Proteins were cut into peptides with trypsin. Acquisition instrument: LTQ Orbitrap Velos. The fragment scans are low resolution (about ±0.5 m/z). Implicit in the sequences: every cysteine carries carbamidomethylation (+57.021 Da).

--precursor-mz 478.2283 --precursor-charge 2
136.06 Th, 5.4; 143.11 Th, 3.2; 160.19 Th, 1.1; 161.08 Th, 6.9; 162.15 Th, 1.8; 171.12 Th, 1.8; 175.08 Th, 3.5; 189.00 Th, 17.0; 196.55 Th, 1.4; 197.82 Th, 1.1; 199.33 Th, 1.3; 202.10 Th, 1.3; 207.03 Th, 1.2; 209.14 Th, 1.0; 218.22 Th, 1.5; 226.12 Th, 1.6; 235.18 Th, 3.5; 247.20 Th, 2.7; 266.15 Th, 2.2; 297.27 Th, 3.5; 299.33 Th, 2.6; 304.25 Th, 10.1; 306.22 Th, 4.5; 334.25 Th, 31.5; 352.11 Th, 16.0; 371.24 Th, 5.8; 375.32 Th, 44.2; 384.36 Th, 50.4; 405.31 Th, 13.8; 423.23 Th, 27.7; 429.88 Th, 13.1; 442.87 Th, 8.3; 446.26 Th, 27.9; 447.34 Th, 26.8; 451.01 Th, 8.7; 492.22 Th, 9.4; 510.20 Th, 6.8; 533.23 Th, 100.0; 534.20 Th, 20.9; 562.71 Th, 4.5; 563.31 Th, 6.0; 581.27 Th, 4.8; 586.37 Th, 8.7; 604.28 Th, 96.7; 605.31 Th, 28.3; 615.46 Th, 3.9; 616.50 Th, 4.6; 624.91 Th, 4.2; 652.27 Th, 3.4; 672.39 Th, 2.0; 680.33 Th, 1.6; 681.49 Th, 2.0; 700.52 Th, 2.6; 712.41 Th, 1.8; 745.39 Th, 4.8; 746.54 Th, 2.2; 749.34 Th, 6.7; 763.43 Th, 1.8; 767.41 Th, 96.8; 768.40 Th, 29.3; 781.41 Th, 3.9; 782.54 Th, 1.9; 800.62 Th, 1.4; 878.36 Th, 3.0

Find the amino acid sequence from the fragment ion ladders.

A neutral mass of 954.442 Da follows from the precursor at m/z 478.2283 with charge 2+.

The y series goes from the C-terminus, and its starting value is water plus a proton (19.018):
y1 175.08: +156.06 = R
y2 304.25: +129.17 = E
y3 375.32: +71.07 = A
y4 446.26: +70.94 = A
y5 533.23: +86.97 = S
y6 604.28: +71.05 = A
y7 767.41: +163.13 = Y
Interval from the last y ion to the full peptide (MH+): 188.04 = a gap, perhaps G + M, or S + T

b ladder, starting at 1.007 for a proton, read from the N-terminus:
b2 189.00: +187.99 = a gap, perhaps G + M, or S + T
b3 352.11: +163.11 = Y
b4 423.23: +71.12 = A
b5 510.20: +86.97 = S
b6 581.27: +71.07 = A
b7 652.27: +71.00 = A
b8 781.41: +129.14 = E
The last b ion falls 156.03 short of MH+ minus water, which corresponds to R

That gives [gap 187.99]YASAAER; these steps do not settle the rest.

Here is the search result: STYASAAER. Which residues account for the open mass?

The gap of 187.99 is ST, calculated 188.080.
Total: 954.441 Da calculated, 954.442 Da from the precursor.

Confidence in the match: secure
Fragment ions: 136.06 = immonium Y, 161.08 = a2, 175.08 = y1, 189.00 = b2, 304.25 = y2, 334.25 = b3-18, 352.11 = b3, 375.32 = y3, 384.36 = y7^2+, 405.31 = b4-18, 423.23 = b4, 446.26 = y4, 492.22 = b5-18, 510.20 = b5, 533.23 = y5, 534.20 = y5 M+1, 563.31 = b6-18, 581.27 = b6, 586.37 = y6-18, 604.28 = y6, 605.31 = y6 M+1, 652.27 = b7, 749.34 = y7-18, 767.41 = y7, 768.40 = y7 M+1, 781.41 = b8, 782.54 = b8 M+1